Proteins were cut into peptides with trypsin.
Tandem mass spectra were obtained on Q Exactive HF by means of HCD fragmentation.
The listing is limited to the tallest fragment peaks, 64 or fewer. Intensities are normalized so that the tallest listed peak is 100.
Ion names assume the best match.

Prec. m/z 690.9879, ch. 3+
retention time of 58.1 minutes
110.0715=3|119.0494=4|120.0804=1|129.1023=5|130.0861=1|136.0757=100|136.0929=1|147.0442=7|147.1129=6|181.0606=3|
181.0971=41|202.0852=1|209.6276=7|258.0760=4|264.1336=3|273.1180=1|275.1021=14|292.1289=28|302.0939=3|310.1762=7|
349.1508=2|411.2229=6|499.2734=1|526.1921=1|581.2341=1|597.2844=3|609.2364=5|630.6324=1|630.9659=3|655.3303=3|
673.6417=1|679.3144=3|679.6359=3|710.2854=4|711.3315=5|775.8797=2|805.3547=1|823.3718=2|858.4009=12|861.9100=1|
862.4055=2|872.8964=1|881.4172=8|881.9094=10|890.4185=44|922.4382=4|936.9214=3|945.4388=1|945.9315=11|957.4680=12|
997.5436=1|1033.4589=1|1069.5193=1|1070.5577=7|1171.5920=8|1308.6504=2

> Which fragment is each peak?
147.11 y1+ | 310.18 y2+ | 411.22 y3+ | 597.28 y5+ | 711.33 y6+ | 858.40 y7+ | 957.47 y8+ | 1070.56 y9+ | 1171.59 y10+ | 1308.65 y11+ | 775.88 y14++ | 861.91 y16++ | 890.42 y17++ | 292.13 b2+ | 349.15 b3+ | 129.10 y1-H2O+ | 130.09 y1-NH3+ | 881.42 y17-H2O++ | 881.91 y17-NH3++ | 945.44 y18-H2O++ | 945.93 y18-NH3++ | 275.10 b2-NH3+ | 264.13 a2+ | 110.07 imm. H | 120.08 imm. F | 136.08 imm. Y | 862.41 y16++ iso1

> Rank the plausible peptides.
YQGGDNAGHTIVFNGETYK
Assignment confidence: very strong

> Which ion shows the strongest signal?
m/z 136.0757, ion imm. Y, the immonium ion of tyrosine.

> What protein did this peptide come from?
Adenylosuccinate synthetase (purA, A0A3Q8CWR7, Liquorilactobacillus hordei), residues 33 to 51.

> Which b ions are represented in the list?
b2 and b3.